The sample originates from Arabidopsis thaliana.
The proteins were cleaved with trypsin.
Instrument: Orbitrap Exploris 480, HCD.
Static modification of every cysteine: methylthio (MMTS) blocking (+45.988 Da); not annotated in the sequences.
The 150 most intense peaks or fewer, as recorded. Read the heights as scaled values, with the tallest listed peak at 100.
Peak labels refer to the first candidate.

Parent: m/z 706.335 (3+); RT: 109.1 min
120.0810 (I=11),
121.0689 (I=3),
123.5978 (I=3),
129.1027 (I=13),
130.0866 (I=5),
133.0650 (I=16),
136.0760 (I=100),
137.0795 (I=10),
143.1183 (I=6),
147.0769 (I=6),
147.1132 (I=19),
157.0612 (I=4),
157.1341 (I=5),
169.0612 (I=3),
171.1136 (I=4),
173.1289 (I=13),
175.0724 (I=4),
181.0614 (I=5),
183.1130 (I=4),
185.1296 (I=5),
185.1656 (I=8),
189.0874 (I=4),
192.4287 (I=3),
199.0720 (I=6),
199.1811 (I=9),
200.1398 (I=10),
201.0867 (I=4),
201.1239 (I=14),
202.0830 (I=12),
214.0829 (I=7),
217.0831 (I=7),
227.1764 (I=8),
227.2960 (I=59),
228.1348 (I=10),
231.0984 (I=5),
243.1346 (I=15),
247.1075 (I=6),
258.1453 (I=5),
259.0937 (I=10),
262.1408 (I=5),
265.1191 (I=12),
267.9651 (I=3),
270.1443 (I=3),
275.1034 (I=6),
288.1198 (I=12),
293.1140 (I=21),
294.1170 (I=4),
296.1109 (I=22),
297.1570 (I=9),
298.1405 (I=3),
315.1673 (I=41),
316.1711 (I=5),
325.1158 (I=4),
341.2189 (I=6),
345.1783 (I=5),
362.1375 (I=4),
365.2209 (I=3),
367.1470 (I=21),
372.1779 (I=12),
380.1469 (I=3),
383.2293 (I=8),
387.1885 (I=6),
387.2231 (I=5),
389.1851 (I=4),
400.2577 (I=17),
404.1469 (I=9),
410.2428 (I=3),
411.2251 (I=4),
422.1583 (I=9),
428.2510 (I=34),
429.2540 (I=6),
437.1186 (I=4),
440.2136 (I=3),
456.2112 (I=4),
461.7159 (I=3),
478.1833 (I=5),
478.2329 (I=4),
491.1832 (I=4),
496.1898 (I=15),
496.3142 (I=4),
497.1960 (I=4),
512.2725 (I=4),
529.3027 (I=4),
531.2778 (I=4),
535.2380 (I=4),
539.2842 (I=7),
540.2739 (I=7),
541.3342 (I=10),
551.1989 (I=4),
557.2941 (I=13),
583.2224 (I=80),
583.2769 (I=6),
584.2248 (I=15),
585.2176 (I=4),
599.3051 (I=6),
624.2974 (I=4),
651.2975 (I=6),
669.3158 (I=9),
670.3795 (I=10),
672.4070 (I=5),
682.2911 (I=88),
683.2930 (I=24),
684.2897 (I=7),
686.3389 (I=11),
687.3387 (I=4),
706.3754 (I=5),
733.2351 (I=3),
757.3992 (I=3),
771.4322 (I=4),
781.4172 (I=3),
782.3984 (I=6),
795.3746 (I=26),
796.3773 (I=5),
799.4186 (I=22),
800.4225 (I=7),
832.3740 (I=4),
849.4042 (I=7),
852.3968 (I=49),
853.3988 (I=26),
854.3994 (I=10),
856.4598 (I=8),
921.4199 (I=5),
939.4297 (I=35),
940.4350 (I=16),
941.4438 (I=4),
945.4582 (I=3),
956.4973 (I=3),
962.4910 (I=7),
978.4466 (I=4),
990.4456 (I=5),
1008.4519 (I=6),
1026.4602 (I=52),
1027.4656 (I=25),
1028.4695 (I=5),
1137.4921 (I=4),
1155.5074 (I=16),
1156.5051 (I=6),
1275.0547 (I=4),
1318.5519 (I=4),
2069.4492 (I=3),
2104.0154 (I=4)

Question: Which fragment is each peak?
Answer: 136.0760 [immonium Y] | 682.2911 [y6] | 583.2224 [y5] | 1026.4602 [y10] | 852.3968 [y8] | 315.1673 [b3] | 939.4297 [y9] | 428.2510 [b4] | 795.3746 [y7] | 853.3988 [y8 13C] | 1027.4656 [y10 13C] | 683.2930 [y6 13C] | 296.1109 [y2] | 799.4186 [b7] | 293.1140 [int(EY)] | 367.1470 [y3] | 147.1132 [y1] | 400.2577 [a4] | 1155.5074 [y11] | 940.4350 [y9 13C] | 584.2248 [y5 13C] | 243.1346 [int(LE)] | 496.1898 [y4] | 201.1239 [b2] | 173.1289 [a2] | 129.1027 [y1-H2O] | 202.0830 [int(SN)] | 265.1191 [int(EY-CO)] | 372.1779 [int(LEE)] | 288.1198 [int(SEA)] | 200.1398 [int(NL-CO)] | 259.0937 [int(EE)] | 228.1348 [int(NL)] | 854.3994 [y8 13C2] | 137.0795 [immonium Y 13C] | 541.3342 [b5] | 670.3795 [b6] | 404.1469 [int(EEY-H2O)] | 297.1570 [b3-H2O] | 199.1811 [int(LL-CO)] | 422.1583 [int(EEY)] | 227.1764 [int(LL)] | 800.4225 [b7 13C] | 962.4910 [b8] | 217.0831 [int(ES)] | 429.2540 [b4 13C] | 143.1183 [int(GL-CO)] | 782.3984 [b7-NH3] | 387.1885 [int(VSEA)] | 1156.5051 [y11 13C] | 275.1034 [int(EY-H2O)] | 147.0769 [int(SS-CO)] | 1008.4519 [y10-H2O] | 341.2189 [int(NLL)] | 199.0720 [int(ES-H2O)] | 316.1711 [b3 13C] | 1028.4695 [y10 13C2] | 796.3773 [y7 13C] | 478.1833 [y4-H2O] | 130.0866 [y1-NH3] | 345.1783 [int(SSGL)] | 231.0984 [int(EE-CO)] | 921.4199 [y9-H2O] | 258.1453 [int(SGL)] | 175.0724 [int(SS)] | 411.2251 [b4-NH3] | 171.1136 [int(GL)] | 189.0874 [int(ES-CO)] | 362.1375 [int(YES-H2O)] | 183.1130 [b2-H2O] | 294.1170 [int(EY) 13C] | 1137.4921 [y11-H2O] | 535.2380 [int(LEEY)] | 157.0612 [int(SS-H2O)] | 941.4438 [y9 13C2] | 497.1960 [y4 13C] | 201.0867 [int(EA)] | 389.1851 [y7-H2O++] | 437.1186 [int(SEAC)] | 551.1989 [int(EEYE)] | 781.4172 [b7-H2O] | 410.2428 [b4-H2O] | 298.1405 [b3-NH3] | 945.4582 [b8-NH3] | 380.1469 [int(YES)]

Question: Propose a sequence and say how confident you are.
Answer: ISNLLEEYESSGLVSEACK (high, 90%)

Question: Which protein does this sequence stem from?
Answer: MA3 DOMAIN-CONTAINING TRANSLATION REGULATORY FACTOR 3 (MRF3, Q8W4Q4), residues 582 to 600; it is shared, with other genes numbering 1.

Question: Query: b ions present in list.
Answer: b2, b3, b4, b5, b6, b7 and b8.